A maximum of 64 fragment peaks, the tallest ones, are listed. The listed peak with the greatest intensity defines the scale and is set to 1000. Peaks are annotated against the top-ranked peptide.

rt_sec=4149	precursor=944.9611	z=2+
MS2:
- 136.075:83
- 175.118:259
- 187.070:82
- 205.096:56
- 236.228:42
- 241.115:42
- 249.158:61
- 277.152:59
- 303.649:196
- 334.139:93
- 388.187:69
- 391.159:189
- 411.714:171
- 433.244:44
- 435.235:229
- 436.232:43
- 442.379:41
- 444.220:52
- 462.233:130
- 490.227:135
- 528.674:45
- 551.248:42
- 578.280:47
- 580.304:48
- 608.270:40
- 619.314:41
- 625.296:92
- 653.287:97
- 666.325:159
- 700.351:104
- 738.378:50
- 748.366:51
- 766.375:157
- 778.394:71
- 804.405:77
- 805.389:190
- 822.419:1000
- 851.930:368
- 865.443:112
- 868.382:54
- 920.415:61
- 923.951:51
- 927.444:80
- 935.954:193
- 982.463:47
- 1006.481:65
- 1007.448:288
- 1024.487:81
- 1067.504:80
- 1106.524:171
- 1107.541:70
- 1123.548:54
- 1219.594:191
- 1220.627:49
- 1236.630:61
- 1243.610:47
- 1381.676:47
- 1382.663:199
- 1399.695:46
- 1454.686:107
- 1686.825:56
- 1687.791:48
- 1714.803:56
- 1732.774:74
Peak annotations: 175.118 y1, 435.235 y3, 822.419 y7, 1024.487 y9, 1123.548 y10, 1236.630 y11, 1399.695 y12, 700.351 y12++, 778.394 y14++, 851.930 y15++, 187.070 b2, 334.139 b3, 391.159 b4, 490.227 b5, 653.287 b6, 766.375 b7, 865.443 b8, 1067.504 b10, 1454.686 b14, 1714.803 b16, 804.405 y7-H2O, 805.389 y7-NH3, 920.415 y8-NH3, 1007.448 y9-NH3, 1219.594 y11-NH3, 1381.676 y12-H2O, 1382.663 y12-NH3, 748.366 b7-H2O, 462.233 a5, 625.296 a6, 738.378 a7, 935.954 prec-H2O++, 205.096 int(FG), 249.158 int(YL-CO), 277.152 int(YL), 433.244 int(GVYL), 136.075 Y immonium
First choice: GEFGVYLVSDGSSRPYR
Match probability: 0.99
Runners-up: nothing close
Mods: none | Calculated mass: 1887.9115 Da | Mass error: -2.1 ppm | Explained intensity: 74% | Bonds covered: 10 of 16 | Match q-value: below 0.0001 | Protein match: NADH dehydrogenase [ubiquinone] iron-sulfur protein 2, mitochondrial (NDUFS2, O75306) | Location: 405-421 | Organism: Homo sapiens | Order not fixed by the main ion series: G1-E2, S9-D10, G11-R14, P15-Y16

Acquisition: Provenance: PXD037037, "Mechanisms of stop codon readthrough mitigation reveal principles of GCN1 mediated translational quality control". The study's record names Caenorhabditis elegans and Homo sapiens. Proteins were cut into peptides with trypsin. Fragmentation was carried out by HCD, with Q Exactive HF as the instrument.